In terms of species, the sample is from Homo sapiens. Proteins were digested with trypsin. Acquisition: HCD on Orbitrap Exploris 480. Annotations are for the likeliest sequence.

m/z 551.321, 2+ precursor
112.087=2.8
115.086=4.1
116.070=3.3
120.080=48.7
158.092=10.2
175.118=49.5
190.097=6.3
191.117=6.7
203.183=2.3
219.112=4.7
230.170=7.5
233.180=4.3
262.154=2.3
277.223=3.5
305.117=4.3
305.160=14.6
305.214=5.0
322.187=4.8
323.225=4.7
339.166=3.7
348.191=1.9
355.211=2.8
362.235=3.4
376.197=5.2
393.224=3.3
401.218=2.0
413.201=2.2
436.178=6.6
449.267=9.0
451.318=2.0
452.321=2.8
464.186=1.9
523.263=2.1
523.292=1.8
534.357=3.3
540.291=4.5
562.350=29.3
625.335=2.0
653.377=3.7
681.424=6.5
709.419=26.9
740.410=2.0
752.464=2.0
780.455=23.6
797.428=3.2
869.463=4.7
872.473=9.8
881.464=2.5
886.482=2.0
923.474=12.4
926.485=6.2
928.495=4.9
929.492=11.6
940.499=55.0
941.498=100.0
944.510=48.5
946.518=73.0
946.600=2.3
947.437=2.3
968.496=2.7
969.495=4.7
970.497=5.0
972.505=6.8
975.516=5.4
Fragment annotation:
  175.118 y_1 +R
  322.187 y_2 +F
  393.224 y_3 +A
  540.291 y_4 +F
  653.377 y_5 +L
  740.410 y_6 +S
  362.235 b_1 +[TMTpro]-G
  449.267 b_2 +S
  562.350 b_3 +L
  709.419 b_4 +F
  780.455 b_5 +A
  158.092 y_1-NH3
  305.160 y_2-NH3
  376.197 y_3-NH3
  523.263 y_4-NH3
  534.357 a_3
  681.424 a_4
  752.464 a_5
  348.191 int SLF
  112.087 imm(R-NH3)
  120.080 imm(F)
  305.214 intact tag
Peptide candidates:
* [TMTpro]-GSLFAFR | 0.99
PTMs: a TMTpro tag on the N-terminus
Molecular formula: C46[13C]7H81N11[15N]2O12
Protein: Vitronectin (VTN, P04004)
Position in protein: 170-176
Taxon: Homo sapiens
Neutral mass: 1100.627 Da
Order taken from the database: none